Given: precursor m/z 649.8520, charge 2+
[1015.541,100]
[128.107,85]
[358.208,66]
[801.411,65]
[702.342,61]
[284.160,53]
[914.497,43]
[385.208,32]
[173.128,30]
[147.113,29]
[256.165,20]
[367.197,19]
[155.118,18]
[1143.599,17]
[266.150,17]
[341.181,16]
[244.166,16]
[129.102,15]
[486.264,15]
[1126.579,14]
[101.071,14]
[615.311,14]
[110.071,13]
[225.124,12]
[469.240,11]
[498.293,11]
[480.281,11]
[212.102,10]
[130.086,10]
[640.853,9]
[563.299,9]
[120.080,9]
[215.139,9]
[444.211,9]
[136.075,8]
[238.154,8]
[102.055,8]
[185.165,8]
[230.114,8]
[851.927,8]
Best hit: (+42.01)-LQTLVSEQPNK, 99%
Mods: acetylation on the N-terminus
Molecular formula: C56H95N15O20
Bonds covered: 9 of 10
Protein's organism: Homo sapiens
Measured neutral mass: 1297.689 Da
Order not shown by the fragments: P9-N10
What each peak is:
| m/z | ion |
|---|---|
| 147.113 | y1 |
| 358.208 | y3 |
| 486.264 | y4 |
| 615.311 | y5 |
| 702.342 | y6 |
| 801.411 | y7 |
| 914.497 | y8 |
| 1015.541 | y9 |
| 1143.599 | y10 |
| 284.160 | b2 |
| 385.208 | b3 |
| 498.293 | b4 |
| 129.102 | y1-H2O |
| 130.086 | y1-NH3 |
| 341.181 | y3-NH3 |
| 469.240 | y4-NH3 |
| 1126.579 | y10-NH3 |
| 563.299 | y10-H2O^2+ |
| 266.150 | b2-H2O |
| 367.197 | b3-H2O |
| 480.281 | b4-H2O |
| 128.107 | a1 |
| 256.165 | a2 |
| 212.102 | internal PN |
| 215.139 | internal TL |
| 230.114 | internal QT |
| 444.211 | internal VSEQ |
| 101.071 | Q immonium |
| 102.055 | E immonium |

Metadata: The sample is from Homo sapiens. The digest was prepared with trypsin. Tandem mass spectra were obtained by HCD.